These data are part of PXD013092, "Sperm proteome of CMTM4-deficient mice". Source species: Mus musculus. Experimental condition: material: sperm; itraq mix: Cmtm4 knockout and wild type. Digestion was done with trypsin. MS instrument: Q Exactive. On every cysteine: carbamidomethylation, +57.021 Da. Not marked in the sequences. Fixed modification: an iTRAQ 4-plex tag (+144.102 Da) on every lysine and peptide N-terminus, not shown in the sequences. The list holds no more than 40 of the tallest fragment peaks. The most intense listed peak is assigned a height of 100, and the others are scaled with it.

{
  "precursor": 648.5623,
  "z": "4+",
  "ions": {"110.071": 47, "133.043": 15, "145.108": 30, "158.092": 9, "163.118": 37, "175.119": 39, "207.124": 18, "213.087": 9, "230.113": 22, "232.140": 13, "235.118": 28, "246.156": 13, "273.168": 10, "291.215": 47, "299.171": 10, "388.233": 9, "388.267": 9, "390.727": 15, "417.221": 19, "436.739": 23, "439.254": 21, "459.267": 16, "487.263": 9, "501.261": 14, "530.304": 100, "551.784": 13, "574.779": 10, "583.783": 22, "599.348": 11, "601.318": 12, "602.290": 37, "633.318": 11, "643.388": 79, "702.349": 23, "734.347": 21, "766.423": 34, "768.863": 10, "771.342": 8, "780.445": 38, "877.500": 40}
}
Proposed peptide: QM(ox)EKDETVSDCSPHIANIGR
Probability: 99%
Modifications: oxidation on M2
Chemical formula: C100[13C]6H175N31[15N]2O38S2
Error: -6.1 ppm
Cleavages seen: 11 of 19
Residues the ladder does not order: M2-T7, S9-D10, C11-S12, N17-I18
Peak assignments: 175.119 -> y1; 232.140 -> y2; 459.267 -> y4; 530.304 -> y5; 643.388 -> y6; 780.445 -> y7; 390.727 -> y7++; 877.500 -> y8; 439.254 -> y8++; 273.168 -> b1; 583.783 -> b7++; 633.318 -> b8++; 734.347 -> b10++; 158.092 -> y1-NH3; 574.779 -> b7-H2O++; 207.124 -> int PH-CO; 235.118 -> int PH; 299.171 -> int IAN; 388.233 -> int KD; 110.071 -> imm(H); 133.043 -> imm(C(cam)); 145.108 -> whole tag